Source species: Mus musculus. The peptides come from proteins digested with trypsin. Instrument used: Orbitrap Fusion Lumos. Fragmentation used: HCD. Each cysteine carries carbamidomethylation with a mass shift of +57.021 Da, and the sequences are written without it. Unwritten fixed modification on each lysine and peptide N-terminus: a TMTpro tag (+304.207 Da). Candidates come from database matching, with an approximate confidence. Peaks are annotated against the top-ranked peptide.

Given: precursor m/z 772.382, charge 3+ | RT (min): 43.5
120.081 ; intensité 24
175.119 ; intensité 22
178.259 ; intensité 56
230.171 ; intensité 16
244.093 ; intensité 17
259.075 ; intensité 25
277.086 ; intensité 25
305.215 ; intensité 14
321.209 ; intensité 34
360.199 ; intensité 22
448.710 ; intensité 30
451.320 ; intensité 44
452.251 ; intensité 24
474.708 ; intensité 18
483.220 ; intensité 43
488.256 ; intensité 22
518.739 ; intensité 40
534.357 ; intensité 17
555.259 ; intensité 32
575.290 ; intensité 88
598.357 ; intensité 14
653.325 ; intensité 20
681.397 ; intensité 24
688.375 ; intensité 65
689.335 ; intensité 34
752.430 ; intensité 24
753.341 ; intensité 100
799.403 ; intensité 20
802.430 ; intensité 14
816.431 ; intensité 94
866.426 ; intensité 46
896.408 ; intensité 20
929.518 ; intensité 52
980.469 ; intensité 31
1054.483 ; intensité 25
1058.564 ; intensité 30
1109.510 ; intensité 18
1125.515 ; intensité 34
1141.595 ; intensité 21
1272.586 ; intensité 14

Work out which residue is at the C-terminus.
Lysine [K].

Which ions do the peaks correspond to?
120.08: Imm-F, 305.22: whole tag, 451.32: y1, 534.36: y2-CH4SO, 598.36: y2, 653.33: b3, 681.40: y3-CH4SO, 752.43: y4-CH4SO, 799.40: y4-NH3, 816.43: y4, 896.41: b5, 1054.48: b7, 1125.52: b8, 1272.59: b9

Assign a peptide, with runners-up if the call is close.
SCTNESAAFVQAM[Oxidation]M[Oxidation]K
Confidence: 99%
Apparently also in the isolation window: M[Oxidation]EGDLNEM[Oxidation]EIQLSQANR, 3+, precursor 772.04. Ions: 175.12: y1, 360.20: y3, 488.26: y4, 575.29: y5, 688.38: y6, 753.34: b4, 866.43: b5, 929.52: y8, 980.47: b6, 1058.56: y9, 1109.51: b7